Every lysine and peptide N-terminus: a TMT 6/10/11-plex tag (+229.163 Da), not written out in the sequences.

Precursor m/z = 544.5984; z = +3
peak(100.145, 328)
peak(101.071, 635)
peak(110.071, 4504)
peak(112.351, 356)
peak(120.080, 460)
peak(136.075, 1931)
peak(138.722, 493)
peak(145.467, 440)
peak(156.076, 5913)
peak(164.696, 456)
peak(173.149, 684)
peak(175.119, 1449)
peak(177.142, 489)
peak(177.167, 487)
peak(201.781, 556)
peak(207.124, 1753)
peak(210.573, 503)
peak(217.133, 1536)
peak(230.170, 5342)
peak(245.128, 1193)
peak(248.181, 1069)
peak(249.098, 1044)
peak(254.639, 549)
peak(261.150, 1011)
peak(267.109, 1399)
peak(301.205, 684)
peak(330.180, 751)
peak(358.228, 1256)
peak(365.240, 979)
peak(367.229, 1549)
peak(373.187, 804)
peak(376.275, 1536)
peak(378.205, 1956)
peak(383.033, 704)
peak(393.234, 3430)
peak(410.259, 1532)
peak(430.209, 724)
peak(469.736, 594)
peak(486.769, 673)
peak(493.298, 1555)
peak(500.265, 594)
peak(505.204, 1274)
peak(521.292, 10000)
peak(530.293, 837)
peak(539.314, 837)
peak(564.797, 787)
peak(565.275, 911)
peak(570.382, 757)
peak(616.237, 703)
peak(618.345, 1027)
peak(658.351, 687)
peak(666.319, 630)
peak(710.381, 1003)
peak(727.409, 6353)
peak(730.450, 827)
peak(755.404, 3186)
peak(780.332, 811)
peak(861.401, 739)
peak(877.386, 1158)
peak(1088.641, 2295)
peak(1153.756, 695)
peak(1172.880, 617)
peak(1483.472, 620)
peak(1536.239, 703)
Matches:
- YQPHPFQGYEH (confidence 0.99)
Calculated monoisotopic mass: 1630.7731 Da
Mass error: +0.1 ppm
Share of listed intensity explained: 63%
Backbone bonds with an ion: 8 of 10
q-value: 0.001
Neutral mass: 1630.773 Da
Marked peaks: 101.07 [immonium Q], 110.07 [immonium H], 120.08 [immonium F], 136.08 [immonium Y], 156.08 [y1], 217.13 [internal-PF-CO], 230.17 [whole tag], 245.13 [internal-PF], 267.11 [y2-H2O], 365.24 [a1], 373.19 [internal-PFQ], 378.21 [b4(2+)], 393.23 [b1], 430.21 [internal-PFQG], 493.30 [a2], 500.27 [b6(2+)], 505.20 [y4], 521.29 [b2], 616.24 [y5-NH3], 618.35 [b3], 727.41 [a4], 755.40 [b4], 780.33 [y6], 877.39 [y7]

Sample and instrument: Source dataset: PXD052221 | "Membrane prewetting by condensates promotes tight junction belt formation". Taxonomy: Canis lupus familiaris. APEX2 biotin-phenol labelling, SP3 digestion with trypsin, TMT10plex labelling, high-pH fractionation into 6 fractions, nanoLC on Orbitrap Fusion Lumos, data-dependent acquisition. Experimental condition: strain: MDCK-II. The digesting enzyme was trypsin. Acquired on Orbitrap Fusion Lumos.